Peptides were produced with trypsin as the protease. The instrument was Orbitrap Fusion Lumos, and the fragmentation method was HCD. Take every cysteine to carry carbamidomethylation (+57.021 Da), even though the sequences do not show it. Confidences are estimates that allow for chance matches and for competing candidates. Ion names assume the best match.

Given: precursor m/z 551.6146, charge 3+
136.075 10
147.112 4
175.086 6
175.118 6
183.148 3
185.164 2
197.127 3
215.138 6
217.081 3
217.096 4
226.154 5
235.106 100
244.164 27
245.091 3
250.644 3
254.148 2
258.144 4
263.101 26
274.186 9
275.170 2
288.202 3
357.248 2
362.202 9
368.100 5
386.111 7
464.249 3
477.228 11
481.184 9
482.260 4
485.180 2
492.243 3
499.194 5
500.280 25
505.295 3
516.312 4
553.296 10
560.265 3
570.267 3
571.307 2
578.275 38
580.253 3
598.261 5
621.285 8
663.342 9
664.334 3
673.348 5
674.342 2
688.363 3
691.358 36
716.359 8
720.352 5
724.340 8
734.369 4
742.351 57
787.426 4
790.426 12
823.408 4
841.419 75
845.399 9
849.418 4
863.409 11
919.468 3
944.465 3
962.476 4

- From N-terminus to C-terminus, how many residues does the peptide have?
  It contains 14 residues.

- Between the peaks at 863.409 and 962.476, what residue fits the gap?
  Measured gap 99.067 versus residue mass 99.068: a match to valine (V).

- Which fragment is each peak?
  147.112: y1 +K | 275.170: y2 +Q | 362.202: y3 +S | 477.228: y4 +D | 578.275: y5 +T | 691.358: y6 +L | 790.426: y7 +V | 919.468: y8 +E | 571.307: b5 | 734.369: b6 +Y | 863.409: b7 +E | 962.476: b8 +V | 258.144: y2-17 | 560.265: y5-18 | 673.348: y6-18 | 482.260: b4-18 | 553.296: b5-18 | 716.359: b6-18 | 845.399: b7-18 | 944.465: b8-18 | 215.138: a2 | 492.243: int. KEAY | 136.075: imm. Y

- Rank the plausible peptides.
  EIKEAYEVLTDSQK
Estimated confidence: secure, 99%

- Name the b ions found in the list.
  b5, b6, b7 and b8.